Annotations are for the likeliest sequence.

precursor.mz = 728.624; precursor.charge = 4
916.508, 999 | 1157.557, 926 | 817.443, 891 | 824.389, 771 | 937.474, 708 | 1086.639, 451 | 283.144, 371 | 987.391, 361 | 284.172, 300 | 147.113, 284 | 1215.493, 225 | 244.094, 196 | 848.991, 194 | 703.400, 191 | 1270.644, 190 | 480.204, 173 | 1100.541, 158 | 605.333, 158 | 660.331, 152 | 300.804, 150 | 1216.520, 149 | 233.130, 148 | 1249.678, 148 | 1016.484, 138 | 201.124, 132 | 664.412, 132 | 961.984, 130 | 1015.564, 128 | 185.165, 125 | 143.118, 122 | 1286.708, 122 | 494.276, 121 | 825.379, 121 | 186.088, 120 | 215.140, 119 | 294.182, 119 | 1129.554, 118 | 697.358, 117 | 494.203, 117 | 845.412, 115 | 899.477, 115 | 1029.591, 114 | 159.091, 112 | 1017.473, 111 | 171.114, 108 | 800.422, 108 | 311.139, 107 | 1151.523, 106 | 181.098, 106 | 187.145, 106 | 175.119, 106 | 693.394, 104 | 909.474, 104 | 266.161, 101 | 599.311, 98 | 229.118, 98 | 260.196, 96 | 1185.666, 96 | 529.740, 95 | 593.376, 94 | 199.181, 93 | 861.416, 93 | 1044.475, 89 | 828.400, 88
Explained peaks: 147.113 is y_1, 284.172 is y_2, 593.376 is y_5, 664.412 is y_6, 916.508 is y_8, 1015.564 is y_9, 1185.666 is y_11, 1286.708 is y_12, 693.394 is y_13²⁺, 848.991 is y_16²⁺, 987.391 is b_8, 494.203 is b_8²⁺, 1215.493 is b_10, 266.161 is y_2-H2O, 899.477 is y_8-NH3, 1151.523 is b_21-NH3²⁺
Proposed sequence: VM[+15.9949]DH[+57.0215]PGNYVEPTIVTGLVHDAPIVHK
Match probability: 0.25
Other candidates: [+57.0215]-VMDHP[+15.9949]GNYVEPTIVTGLVHDAPIVHK - 0.05
Same sequence; the site is what is uncertain.
Measured neutral mass: 2910.467 Da

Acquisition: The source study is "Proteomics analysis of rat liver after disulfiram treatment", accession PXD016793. The sample material stems from Rattus norvegicus. The sample: strain: Sprague-Dawley; material: liver; treatment: disulfiram; dose: 100 mg/kg body weight; medium: standard diet; time: 12 weeks. Protein cleavage by trypsin. For these measurements the instrument was Q Exactive and fragmentation was done by HCD.